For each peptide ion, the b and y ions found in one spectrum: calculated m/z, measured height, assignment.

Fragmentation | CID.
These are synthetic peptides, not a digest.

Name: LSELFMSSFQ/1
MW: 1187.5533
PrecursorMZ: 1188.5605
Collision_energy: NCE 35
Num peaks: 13
381.177 31 y3
443.250 46 b4
468.209 108 y4
590.318 415 b5
599.249 492 y5
721.359 415 b6
746.318 799 y6
808.391 261 b7
859.402 522 y7
895.423 369 b8
988.444 215 y8
1042.491 999 b9
1075.476 15 y9

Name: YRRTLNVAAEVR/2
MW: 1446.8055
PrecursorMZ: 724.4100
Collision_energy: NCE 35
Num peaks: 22
274.187 999 y2
320.172 200 b2
403.230 40 y3
474.267 80 y4
476.273 160 b3
487.780 80 b8(2+)
523.299 40 b9(2+)
545.304 120 y5
564.828 719 y10(2+)
587.820 639 b10(2+)
637.354 440 b11(2+)
642.878 80 y11(2+)
644.373 160 y6
758.416 80 y7
804.448 80 b6
871.500 200 y8
972.547 599 y9
974.553 40 b8
1045.590 240 b9
1128.648 280 y10
1174.633 919 b10
1273.701 200 b11

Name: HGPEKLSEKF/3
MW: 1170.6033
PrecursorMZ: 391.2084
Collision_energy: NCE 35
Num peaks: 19
166.086 207 y1
195.088 138 b2
275.143 34 b5(2+)
294.181 103 y2
312.174 379 y5(2+)
331.685 655 b6(2+)
375.201 69 b7(2+)
376.221 276 y6(2+)
421.183 344 b4
423.224 103 y3
439.722 69 b8(2+)
440.742 69 y7(2+)
489.269 207 y8(2+)
503.769 999 b9(2+)
510.256 689 y4
517.779 482 y9(2+)
549.278 344 b5
623.340 241 y5
662.362 172 b6

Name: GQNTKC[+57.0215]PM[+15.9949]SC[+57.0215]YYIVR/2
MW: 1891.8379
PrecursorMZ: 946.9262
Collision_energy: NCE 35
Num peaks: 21
387.271 45 y3
401.178 136 b4
529.273 68 b5
550.335 45 y4
672.263 45 b11(2+)
682.793 23 y10(2+)
689.304 431 b6
713.398 68 y5
746.841 114 y11(2+)
797.365 91 y12(2+)
854.386 136 y13(2+)
873.429 68 y6
918.416 45 y14(2+)
933.392 45 b8
960.461 114 y7
1204.549 999 y9
1364.580 681 y10
1492.675 68 y11
1506.581 45 b12
1619.665 23 b13
1718.734 45 b14

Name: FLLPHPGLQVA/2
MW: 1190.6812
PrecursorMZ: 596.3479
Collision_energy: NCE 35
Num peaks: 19
189.123 30 y2
261.160 539 b2
317.182 30 y3
374.244 230 b3
381.719 10 b7(2+)
409.730 110 y8(2+)
430.266 20 y4
466.272 529 y9(2+)
487.287 40 y5
502.290 110 b9(2+)
522.814 70 y10(2+)
551.824 859 b10(2+)
584.340 160 y6
608.355 70 b5
721.399 40 y7
818.452 999 y8
875.514 60 b8
931.536 559 y9
1003.572 140 b9

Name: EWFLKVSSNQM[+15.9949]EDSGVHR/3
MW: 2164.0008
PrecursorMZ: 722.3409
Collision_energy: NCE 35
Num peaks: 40
278.154 47 y5(2+)
312.178 94 y2
316.129 31 b2
400.188 47 y7(2+)
402.226 47 b6(2+)
411.246 31 y3
463.198 78 b3
468.268 62 y4
473.706 62 y8(2+)
489.258 31 b8(2+)
537.735 78 y9(2+)
546.280 31 b9(2+)
555.300 203 y5
576.282 109 b4
594.757 78 y10(2+)
610.309 47 b10(2+)
638.273 297 y11(2+)
670.327 203 y6
681.789 250 y12(2+)
683.827 125 b11(2+)
704.377 999 b5
731.323 125 y13(2+)
748.348 31 b12(2+)
795.370 328 y14(2+)
799.369 219 y7
803.445 62 b6
805.861 78 b13(2+)
849.377 62 b14(2+)
851.912 297 y15(2+)
877.888 16 b15(2+)
890.477 62 b7
925.447 390 y16(2+)
927.422 62 b16(2+)
946.405 125 y8
977.509 47 b8
995.952 94 b17(2+)
1018.486 62 y17(2+)
1074.463 47 y9
1091.552 31 b9
1188.506 16 y10

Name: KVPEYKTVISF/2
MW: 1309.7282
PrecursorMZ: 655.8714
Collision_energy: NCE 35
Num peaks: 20
228.171 90 b2
253.118 60 y2
366.202 20 y3
454.266 30 b4
473.274 20 b8(2+)
529.816 70 b9(2+)
542.290 749 y9(2+)
566.318 20 y5
573.332 60 b10(2+)
591.824 240 y10(2+)
617.329 90 b5
694.413 30 y6
745.424 30 b6
846.472 30 b7
857.477 90 y7
945.540 50 b8
986.519 30 y8
1058.625 90 b9
1083.572 999 y9
1182.641 70 y10

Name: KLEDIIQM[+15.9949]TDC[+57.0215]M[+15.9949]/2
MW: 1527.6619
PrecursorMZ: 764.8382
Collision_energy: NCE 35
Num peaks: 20
326.084 120 y2
371.229 50 b3
441.111 80 y3
486.256 60 b4
542.159 180 y4
599.340 360 b5
602.300 30 b10(2+)
682.315 120 b11(2+)
689.194 330 y5
712.424 999 b6
817.253 739 y6
840.483 340 b7
930.337 360 y7
987.518 290 b8
1043.421 60 y8
1088.566 130 b9
1158.448 80 y9
1203.593 240 b10
1287.490 30 y10
1363.623 150 b11

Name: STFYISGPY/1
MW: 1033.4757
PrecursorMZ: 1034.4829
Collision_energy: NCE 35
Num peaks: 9
336.155 50 y3
423.187 70 y4
499.219 120 b4
536.271 180 y5
612.303 290 b5
699.335 340 y6
756.356 390 b7
846.403 100 y7
853.409 999 b8

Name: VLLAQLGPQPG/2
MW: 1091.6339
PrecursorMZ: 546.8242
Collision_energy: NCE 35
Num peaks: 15
173.092 340 y2
213.160 50 b2
326.244 80 b3
397.281 110 b4
398.203 90 y4
455.225 669 y5
525.340 460 b5
568.309 470 y6
638.424 679 b6
695.445 70 b7
696.367 150 y7
767.405 110 y8
792.498 20 b8
880.489 30 y9
920.556 999 b9

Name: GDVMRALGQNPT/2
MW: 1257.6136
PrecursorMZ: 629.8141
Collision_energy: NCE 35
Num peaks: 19
217.118 330 y2
272.124 20 b3
331.161 350 y3
403.165 20 b4
459.220 50 y4
494.256 30 y9(2+)
516.241 410 y5
521.759 140 b10(2+)
543.790 30 y10(2+)
559.266 140 b5
570.285 230 b11(2+)
601.303 50 y11(2+)
700.362 80 y7
743.387 999 b7
800.408 140 b8
856.464 70 y8
928.467 809 b9
987.504 30 y9
1042.510 879 b10

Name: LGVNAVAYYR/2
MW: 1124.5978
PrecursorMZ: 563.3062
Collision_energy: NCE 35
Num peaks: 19
171.113 10 b2
175.119 30 y1
270.181 70 b3
338.182 220 y2
384.224 100 b4
428.719 20 y7(2+)
455.261 250 b5
478.253 160 y8(2+)
501.246 390 y3
554.330 579 b6
572.283 999 y4
625.367 100 b7
671.351 909 y5
742.388 310 y6
788.430 70 b8
856.431 559 y7
951.493 30 b9
955.500 50 y8
1012.521 80 y9